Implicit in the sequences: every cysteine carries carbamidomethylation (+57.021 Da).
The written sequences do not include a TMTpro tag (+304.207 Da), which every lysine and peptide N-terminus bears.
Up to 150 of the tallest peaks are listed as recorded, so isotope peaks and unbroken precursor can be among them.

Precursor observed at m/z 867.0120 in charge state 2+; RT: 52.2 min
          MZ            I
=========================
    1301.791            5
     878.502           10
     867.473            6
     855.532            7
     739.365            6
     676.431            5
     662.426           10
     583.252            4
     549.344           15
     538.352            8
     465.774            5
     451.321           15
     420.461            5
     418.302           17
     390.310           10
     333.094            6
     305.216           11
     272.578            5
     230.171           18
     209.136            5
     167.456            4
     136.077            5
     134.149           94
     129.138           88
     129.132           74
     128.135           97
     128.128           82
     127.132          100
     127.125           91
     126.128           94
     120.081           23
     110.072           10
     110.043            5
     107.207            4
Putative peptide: IMITDFGLSK (confident)
Formula: C67[13C]14H135N13[15N]4O21S
Monoisotopic mass: 1732.0090 Da
Error: +0.2 ppm
Intensity explained: 89%
Cleavages seen: 6 of 9
From protein: Calcium/calmodulin-dependent protein kinase type 1G (Camk1g, Q91VB2)
Organism: Mus musculus
What each peak is: y(1) 451.32 | y(2) 538.35 | y(5) 855.53 | b(1) 418.30 | b(2) 549.34 | b(3) 662.43 | b(5) 878.50 | a(1) 390.31 | immonium F 120.08 | tag ion 305.22 | reporter ion 126.13 | reporter ion 127.13 | reporter ion 127.13 | reporter ion 128.13 | reporter ion 128.14 | reporter ion 129.13 | reporter ion 129.14 | reporter ion 134.15

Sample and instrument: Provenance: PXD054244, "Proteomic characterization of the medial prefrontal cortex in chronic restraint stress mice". The sample was obtained from Mus musculus. The sample: material: medial prefrontal cortex. The proteins were cleaved with trypsin. The spectra were recorded on Orbitrap Fusion Lumos.